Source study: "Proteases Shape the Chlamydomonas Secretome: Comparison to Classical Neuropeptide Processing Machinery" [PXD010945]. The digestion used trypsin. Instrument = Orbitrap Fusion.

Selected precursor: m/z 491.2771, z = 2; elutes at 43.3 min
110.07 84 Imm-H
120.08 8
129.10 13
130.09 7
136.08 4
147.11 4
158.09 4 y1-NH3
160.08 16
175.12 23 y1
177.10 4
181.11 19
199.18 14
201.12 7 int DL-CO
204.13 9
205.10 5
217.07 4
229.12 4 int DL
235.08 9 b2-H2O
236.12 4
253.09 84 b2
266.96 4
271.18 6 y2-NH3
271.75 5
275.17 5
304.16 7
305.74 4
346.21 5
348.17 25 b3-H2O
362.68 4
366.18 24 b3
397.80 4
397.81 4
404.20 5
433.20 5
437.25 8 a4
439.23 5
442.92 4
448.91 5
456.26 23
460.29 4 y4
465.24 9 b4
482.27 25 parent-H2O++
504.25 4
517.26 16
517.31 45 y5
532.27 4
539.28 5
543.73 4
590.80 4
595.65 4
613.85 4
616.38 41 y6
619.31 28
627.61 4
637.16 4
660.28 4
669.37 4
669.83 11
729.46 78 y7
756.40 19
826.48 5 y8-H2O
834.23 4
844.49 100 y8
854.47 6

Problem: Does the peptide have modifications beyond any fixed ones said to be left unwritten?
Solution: Negative.

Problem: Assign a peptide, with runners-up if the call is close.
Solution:
  HDLVGTAIR | 99%

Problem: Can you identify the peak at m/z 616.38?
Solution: The identity of the m/z 616.38 peak is y6: the last 6 residues (VGTAIR), charge 1+.

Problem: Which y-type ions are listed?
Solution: y1, y4, y5, y6, y7 and y8.

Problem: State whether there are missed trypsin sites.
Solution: No missed cleavages.